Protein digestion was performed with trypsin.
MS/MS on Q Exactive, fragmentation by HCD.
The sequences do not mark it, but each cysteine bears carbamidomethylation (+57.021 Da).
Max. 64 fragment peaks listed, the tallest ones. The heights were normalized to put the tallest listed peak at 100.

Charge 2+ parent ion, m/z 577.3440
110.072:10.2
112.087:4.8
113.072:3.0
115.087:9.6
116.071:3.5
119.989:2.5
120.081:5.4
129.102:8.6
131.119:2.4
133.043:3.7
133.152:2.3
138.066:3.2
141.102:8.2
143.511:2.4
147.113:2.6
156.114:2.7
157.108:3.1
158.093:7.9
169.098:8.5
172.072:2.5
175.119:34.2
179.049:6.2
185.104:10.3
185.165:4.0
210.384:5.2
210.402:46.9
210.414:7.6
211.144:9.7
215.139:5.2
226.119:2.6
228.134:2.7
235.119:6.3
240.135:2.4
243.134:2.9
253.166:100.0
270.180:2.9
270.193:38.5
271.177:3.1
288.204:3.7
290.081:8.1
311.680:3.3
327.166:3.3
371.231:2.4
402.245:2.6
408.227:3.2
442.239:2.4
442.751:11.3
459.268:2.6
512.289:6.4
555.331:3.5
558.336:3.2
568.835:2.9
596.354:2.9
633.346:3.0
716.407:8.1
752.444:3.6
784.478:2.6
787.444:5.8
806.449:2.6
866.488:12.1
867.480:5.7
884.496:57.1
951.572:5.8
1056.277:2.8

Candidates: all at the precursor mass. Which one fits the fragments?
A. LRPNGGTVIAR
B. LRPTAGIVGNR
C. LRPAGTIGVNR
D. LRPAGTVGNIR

Option: D; peptide: LRPAGTVGNIR. Matched ions (b and y): 5 for A, 7 for B, 8 for C and 13 for D.

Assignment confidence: 0.99
Fragment matches:
175.119,y1
288.204,y2
402.245,y3
459.268,y4
558.336,y5
716.407,y7
787.444,y8
884.496,y9
442.751,y9^2+
270.193,b2
596.354,b6
752.444,b8
866.488,b9
157.108,y1-H2O
158.093,y1-NH3
271.177,y2-NH3
442.239,y4-NH3
512.289,y10-NH3^2+
253.166,b2-NH3
568.835,precursor-NH3^2+
141.102,internal PA-CO
169.098,internal PA
172.072,internal GN
226.119,internal PAG
228.134,internal NI
327.166,internal PAGT
112.087,imm. R-NH3